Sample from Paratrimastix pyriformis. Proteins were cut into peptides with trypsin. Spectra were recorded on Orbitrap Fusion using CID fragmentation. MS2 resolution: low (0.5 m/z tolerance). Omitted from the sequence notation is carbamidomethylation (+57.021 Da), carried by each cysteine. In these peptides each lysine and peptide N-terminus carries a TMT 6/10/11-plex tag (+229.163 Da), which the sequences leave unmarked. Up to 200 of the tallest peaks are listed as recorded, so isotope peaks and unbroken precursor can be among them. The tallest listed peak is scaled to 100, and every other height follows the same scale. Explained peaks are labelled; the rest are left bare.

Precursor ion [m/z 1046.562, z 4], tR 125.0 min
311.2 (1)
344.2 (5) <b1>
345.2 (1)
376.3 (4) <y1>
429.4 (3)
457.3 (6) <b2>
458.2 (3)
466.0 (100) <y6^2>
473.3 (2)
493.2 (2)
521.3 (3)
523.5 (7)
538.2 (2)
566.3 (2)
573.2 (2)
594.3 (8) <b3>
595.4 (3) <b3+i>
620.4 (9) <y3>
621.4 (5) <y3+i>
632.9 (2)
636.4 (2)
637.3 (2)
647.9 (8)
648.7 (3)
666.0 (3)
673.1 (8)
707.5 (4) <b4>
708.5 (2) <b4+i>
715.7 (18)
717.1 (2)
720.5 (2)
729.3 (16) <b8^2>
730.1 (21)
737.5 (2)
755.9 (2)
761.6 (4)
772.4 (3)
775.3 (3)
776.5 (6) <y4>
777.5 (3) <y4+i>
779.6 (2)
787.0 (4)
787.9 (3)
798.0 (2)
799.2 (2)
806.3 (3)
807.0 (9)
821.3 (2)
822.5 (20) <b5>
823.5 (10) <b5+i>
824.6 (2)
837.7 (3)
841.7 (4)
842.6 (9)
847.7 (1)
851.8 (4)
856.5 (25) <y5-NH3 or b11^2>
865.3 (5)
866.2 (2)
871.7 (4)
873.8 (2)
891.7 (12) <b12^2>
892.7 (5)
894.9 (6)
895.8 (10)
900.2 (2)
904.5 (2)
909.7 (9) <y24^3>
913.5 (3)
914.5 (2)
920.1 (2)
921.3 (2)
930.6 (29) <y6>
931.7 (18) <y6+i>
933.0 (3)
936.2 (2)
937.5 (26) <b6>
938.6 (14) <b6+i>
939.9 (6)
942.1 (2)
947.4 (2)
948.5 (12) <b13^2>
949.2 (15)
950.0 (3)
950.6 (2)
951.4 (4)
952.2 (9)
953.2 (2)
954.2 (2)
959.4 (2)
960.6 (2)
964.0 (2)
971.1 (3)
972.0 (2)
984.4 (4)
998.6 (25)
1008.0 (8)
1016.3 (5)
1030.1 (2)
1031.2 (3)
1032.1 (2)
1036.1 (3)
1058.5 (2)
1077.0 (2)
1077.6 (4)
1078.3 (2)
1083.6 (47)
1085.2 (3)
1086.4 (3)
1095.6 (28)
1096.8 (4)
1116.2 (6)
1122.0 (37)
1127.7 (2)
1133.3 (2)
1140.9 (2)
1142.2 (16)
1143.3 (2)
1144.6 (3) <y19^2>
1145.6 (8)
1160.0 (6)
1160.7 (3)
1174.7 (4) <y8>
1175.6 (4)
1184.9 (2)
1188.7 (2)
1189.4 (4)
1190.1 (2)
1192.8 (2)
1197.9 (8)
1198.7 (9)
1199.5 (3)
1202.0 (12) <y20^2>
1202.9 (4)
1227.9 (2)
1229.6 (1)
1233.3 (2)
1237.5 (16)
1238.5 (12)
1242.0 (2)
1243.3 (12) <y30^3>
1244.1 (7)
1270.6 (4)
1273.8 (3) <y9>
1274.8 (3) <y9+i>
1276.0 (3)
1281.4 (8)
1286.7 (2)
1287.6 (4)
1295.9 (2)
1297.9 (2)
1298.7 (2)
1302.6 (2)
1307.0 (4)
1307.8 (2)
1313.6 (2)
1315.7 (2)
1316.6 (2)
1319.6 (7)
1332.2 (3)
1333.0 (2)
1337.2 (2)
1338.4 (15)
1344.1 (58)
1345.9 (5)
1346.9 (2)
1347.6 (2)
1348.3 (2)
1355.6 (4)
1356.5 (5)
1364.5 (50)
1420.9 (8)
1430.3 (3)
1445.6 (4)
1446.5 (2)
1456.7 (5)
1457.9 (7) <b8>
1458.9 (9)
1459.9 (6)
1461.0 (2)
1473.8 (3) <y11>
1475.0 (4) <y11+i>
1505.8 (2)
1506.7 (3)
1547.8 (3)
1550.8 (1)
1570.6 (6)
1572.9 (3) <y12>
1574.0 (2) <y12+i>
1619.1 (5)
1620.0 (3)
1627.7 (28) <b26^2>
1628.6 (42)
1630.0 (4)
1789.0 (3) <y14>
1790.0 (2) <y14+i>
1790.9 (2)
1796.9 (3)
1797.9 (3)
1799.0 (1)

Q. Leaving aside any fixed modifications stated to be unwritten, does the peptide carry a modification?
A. No, there is none to report.

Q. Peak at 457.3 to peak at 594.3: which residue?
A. It works out to 137.0, which fits histidine (H) (residue mass 137.1).

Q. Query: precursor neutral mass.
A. M = (m/z − 1.00728) × 4 = 4182.219 Da.

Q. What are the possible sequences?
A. NLHLDDKYPGVANVTGEISEVEAVEDGPRPFK (99%)

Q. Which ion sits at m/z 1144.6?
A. The ion observed at m/z 1144.6 is y19^2. It represents the last 19 residues (VTGEISEVEAVEDGPRPFK), charge 2+.

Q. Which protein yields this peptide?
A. 60S ribosomal protein L5 (PAPYR_5505, A0ABQ8UHN3), residues 272 to 303.

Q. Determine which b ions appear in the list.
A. b1, b2, b3, b4, b5, b6, b8, b12, b13 and b26.

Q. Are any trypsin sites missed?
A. Yes, 1; the enzyme did not cut after K7.